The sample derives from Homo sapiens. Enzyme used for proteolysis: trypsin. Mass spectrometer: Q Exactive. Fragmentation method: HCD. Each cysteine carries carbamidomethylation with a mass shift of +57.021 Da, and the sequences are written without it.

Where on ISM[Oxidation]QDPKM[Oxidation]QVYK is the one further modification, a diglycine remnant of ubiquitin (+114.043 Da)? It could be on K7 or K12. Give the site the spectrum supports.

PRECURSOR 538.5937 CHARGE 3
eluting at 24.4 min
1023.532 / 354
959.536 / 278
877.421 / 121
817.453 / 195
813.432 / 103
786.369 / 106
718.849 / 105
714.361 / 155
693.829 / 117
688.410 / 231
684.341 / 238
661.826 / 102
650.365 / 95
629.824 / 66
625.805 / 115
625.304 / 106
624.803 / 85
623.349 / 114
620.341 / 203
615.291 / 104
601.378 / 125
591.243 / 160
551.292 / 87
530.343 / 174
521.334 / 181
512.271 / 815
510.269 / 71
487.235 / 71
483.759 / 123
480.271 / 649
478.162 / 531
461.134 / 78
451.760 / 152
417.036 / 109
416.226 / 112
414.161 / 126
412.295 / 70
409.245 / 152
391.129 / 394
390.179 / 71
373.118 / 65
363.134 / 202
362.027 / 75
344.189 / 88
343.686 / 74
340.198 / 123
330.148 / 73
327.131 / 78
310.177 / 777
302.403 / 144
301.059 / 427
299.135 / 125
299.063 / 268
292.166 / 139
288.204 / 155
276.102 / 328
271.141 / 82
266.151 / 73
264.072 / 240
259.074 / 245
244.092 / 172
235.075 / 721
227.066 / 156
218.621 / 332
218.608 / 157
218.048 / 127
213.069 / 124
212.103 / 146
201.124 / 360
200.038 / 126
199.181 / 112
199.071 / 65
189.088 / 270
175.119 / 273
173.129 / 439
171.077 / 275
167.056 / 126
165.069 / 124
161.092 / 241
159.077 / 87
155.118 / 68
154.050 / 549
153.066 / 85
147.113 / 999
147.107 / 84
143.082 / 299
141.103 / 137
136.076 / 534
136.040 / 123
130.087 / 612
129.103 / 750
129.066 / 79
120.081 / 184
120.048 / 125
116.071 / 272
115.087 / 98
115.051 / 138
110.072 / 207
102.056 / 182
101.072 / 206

The observation of y1 at 147.113, y2 at 310.177 and y5 at 684.341 is consistent with K7 and inconsistent with K12. Modification site K7, peptide ISM[Oxidation]QDPK[GG]M[Oxidation]QVYK.

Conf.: 99%
Identified fragments:
- 147.113: y1 +K
- 310.177: y2 +Y
- 409.245: y3 +V
- 684.341: y5 +M[Oxidation]Q
- 1023.532: y7 +PK[GG]
- 512.271: y7^2
- 201.124: b2 +IS
- 591.243: b5 +M[Oxidation]QD
- 129.103: y1-H2O
- 130.087: y1-NH3
- 292.166: y2-H2O
- 620.341: y5-CH4SO
- 959.536: y7-CH4SO
- 480.271: y7-CH4SO^2
- 624.803: y9-H2O^2
- 625.304: y9-NH3^2
- 330.148: b3-H2O
- 173.129: a2
- 363.134: int. SM[Oxidation]Q
- 391.129: int. M[Oxidation]QD
- 478.162: int. SM[Oxidation]QD
- 487.235: int. PK[GG]M[Oxidation]
- 615.291: int. PK[GG]M[Oxidation]Q
- 714.361: int. PK[GG]M[Oxidation]QV
- 877.421: int. PK[GG]M[Oxidation]QVY
- 101.072: Q immonium
- 136.076: Y immonium
- 625.805: y9-NH3^2+i